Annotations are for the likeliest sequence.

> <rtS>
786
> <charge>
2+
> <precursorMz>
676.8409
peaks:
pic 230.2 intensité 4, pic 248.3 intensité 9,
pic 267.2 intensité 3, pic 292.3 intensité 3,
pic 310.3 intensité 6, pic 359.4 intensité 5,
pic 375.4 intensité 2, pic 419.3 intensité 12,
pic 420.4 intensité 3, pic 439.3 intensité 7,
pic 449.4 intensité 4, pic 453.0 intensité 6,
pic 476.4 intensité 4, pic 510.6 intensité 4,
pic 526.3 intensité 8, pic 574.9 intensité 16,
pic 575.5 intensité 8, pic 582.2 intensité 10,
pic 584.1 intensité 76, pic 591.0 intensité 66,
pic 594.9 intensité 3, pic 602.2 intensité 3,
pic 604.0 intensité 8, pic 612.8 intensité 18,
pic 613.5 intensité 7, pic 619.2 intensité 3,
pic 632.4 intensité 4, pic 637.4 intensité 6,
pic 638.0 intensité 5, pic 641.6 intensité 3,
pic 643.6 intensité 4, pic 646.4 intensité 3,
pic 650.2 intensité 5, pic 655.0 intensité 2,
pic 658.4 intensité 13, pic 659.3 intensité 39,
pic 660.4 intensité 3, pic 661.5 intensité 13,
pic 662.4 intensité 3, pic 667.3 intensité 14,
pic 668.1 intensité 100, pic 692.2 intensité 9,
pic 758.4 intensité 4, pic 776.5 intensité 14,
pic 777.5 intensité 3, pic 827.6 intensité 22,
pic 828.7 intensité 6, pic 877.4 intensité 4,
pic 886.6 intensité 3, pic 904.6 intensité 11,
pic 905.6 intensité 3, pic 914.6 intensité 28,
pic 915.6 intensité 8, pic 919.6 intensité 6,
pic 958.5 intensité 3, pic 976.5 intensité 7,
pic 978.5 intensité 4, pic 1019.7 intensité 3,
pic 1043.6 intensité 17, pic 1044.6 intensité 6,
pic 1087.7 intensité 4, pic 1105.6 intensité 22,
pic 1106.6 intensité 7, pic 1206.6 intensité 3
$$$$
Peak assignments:
y2-H2O: 230.2
y2: 248.3
b4: 449.4
y8(2+): 453.0
y4: 476.4
y10-H2O(2+): 574.9
y10(2+): 584.1
y6: 661.5
y6 M+1: 662.4
parent-H2O(2+): 668.1
b6: 692.2
y7-H2O: 758.4
y7: 776.5
y7 M+1: 777.5
b8: 877.4
y8-H2O: 886.6
y8: 904.6
y8 M+1: 905.6
b9-H2O: 958.5
b9: 976.5
y9: 1019.7
b10-H2O: 1087.7
b10: 1105.6
b10 M+1: 1106.6
b11: 1206.6
Top hit: ADFDKDGKVETK
Match confidence: 99%
Next best: -
Mods: none
Formula: C58H93N15O22
Precursor mass error: +3.9 ppm
Cleavages seen: 9 of 11
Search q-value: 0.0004
Residues the ladder does not order: A1-D2, G7-K8

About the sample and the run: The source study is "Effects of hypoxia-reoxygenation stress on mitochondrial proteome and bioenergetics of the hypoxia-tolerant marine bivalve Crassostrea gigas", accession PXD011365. The analysed material came from Magallana gigas. Sample details: material: gill mitochondria. Proteins were subjected to digestion with trypsin. Fragmentation method: CID. Low-resolution MS/MS; allow 0.5 m/z on fragment masses.